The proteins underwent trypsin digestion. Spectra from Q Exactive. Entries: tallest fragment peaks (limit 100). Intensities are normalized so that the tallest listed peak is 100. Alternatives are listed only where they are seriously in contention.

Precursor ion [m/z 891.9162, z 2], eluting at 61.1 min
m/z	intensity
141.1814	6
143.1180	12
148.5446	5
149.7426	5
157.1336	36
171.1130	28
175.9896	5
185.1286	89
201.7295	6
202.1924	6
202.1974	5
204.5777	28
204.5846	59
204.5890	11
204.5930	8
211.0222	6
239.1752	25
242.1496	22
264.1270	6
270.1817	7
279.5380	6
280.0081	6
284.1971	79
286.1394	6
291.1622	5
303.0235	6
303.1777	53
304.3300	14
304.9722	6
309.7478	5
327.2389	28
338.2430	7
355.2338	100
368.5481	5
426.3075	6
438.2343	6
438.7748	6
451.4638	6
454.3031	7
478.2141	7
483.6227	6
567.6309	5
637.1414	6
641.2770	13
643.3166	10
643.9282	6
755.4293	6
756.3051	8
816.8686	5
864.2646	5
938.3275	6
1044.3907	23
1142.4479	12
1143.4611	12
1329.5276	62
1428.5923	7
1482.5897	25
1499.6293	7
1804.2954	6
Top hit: ALVAVGEVC(cam)QDYDTDK, 0.99
Mods: carbamidomethylation on C9; Formula: C75H119N19O29S; Explained intensity: 55%; Bonds covered: 9 of 15; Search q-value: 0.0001; Neutral mass: 1781.818 Da; Order taken from the database: A1-L2, G6-E7, C9-Q10, D13-K16
Labelled peaks:
- int. VA-CO, 143.1180
- a2, 157.1336
- int. VA, 171.1130
- b2, 185.1286
- int. VAV, 270.1817
- b3, 284.1971
- int. VGE, 286.1394
- a4, 327.2389
- b4, 355.2338
- a5, 426.3075
- b5, 454.3031
- y4, 478.2141
- y5, 641.2770
- y6, 756.3051
- y8, 1044.3907
- y9, 1143.4611
- y11, 1329.5276
- y12, 1428.5923
- y13, 1499.6293